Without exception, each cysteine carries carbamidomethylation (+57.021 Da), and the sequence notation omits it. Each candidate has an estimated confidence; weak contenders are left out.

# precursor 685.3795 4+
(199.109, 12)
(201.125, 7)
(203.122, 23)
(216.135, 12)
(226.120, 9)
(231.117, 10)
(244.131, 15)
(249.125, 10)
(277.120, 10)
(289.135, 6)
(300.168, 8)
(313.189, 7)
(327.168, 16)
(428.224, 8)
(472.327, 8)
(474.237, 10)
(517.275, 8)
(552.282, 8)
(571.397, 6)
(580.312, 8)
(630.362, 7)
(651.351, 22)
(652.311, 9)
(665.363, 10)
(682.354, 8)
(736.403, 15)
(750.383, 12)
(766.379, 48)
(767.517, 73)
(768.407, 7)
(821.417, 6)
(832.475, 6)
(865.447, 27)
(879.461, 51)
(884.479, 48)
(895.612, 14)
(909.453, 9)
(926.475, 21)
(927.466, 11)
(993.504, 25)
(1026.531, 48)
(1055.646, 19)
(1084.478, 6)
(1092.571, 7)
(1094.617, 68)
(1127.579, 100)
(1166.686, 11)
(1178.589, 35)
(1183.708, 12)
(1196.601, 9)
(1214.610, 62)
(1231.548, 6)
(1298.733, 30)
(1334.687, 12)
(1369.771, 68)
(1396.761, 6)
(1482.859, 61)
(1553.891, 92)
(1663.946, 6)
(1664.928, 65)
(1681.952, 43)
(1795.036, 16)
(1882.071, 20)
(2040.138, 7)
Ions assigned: 1553.891 -> y14 | 767.517 -> y7 | 1369.771 -> y12 | 1664.928 -> y15-NH3 | 1482.859 -> y13 | 1681.952 -> y15 | 1298.733 -> y11 | 926.475 -> b10-H2O | 1882.071 -> y17 | 1055.646 -> y9 | 1795.036 -> y16 | 895.612 -> y8 | 1183.708 -> y10 | 927.466 -> b10-NH3 | 1166.686 -> y10-NH3 | 428.224 -> b4 | 300.168 -> b3 | 472.327 -> y4 | 682.354 -> b7-NH3 | 2040.138 -> y19 | 313.189 -> int(LQA) | 768.407 -> b8-H2O | 201.125 -> int(LS) | 571.397 -> y5 | 1663.946 -> y15-H2O | 289.135 -> int(CK) | 832.475 -> y15-H2O^2+
Possible sequences:
#1 AGK[Carbamyl]QGTLSASLQAIADQCKPVVVVVR (prob. 0.85)
#2 other (prob. 0.15)
Chemical formula: C117H204N36O37S
Cleavages seen: 16 of 25
Taxon: Enterobacter cloacae
Order taken from the database: A1-K3, G5-L7, S8-A9, P20-V21, V23-R26

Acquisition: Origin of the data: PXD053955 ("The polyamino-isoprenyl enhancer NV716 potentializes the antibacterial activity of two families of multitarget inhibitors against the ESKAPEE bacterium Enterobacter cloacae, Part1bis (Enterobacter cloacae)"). Derived from Enterobacter cloacae. Experimental condition: strain: ATCC 23355; material: cell lysate; extract: streptavidin enrichment of click-labelled proteins. Proteolysis was carried out with trypsin. Measured on Q Exactive Plus. The software merged each recognised isotope cluster into one peak at charge 1.